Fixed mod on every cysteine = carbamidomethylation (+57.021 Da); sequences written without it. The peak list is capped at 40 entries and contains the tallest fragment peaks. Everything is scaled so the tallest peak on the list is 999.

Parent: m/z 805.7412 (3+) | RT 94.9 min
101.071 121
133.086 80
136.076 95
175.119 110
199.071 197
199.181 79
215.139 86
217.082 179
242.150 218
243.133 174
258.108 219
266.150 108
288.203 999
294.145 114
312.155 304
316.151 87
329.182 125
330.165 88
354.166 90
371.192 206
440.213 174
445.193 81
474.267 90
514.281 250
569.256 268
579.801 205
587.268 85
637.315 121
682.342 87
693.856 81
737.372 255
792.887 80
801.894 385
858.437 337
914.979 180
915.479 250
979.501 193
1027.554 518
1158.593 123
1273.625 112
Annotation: y1 +R at 175.12; y2 +L at 288.20; y4 +AD at 474.27; y9 at 1027.55; y9 2+ at 514.28; y10 +M at 1158.59; y10 2+ at 579.80; y11 +D at 1273.63; y11 2+ at 637.32; y12 2+ +L at 693.86; y13 2+ +S at 737.37; y14 2+ +E at 801.89; y15 2+ +I at 858.44; y16 2+ +L at 914.98; y17 2+ +E at 979.50; b2 +ES at 217.08; b3 +L at 330.17; b5 +QE at 587.27; y14-H2O 2+ at 792.89; b2-H2O at 199.07; b3-H2O at 312.16; b4-H2O at 440.21; b5-H2O at 569.26; b6-H2O at 682.34; int EL-CO at 215.14; int LQ at 242.15; int EL at 243.13; int QE at 258.11; int SLD at 316.15; int SLQ at 329.18; int LQE at 371.19; int ESLD at 445.19; Q immonium at 101.07; y16 2+ isotope at 915.48
Possible sequences:
  ESLQELIESLDMPEQAKADLR: 99%
Chemical formula: C102H171N27O38S; Explained intensity: 93%; Bond coverage: 14 of 20; Taxon: Marchantia polymorpha; Measured neutral mass: 2414.202 Da

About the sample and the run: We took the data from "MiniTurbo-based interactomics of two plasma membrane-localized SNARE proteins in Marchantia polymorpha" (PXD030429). The sample material stems from Marchantia polymorpha. Protease used: trypsin. Data were collected with HCD fragmentation on Q Exactive.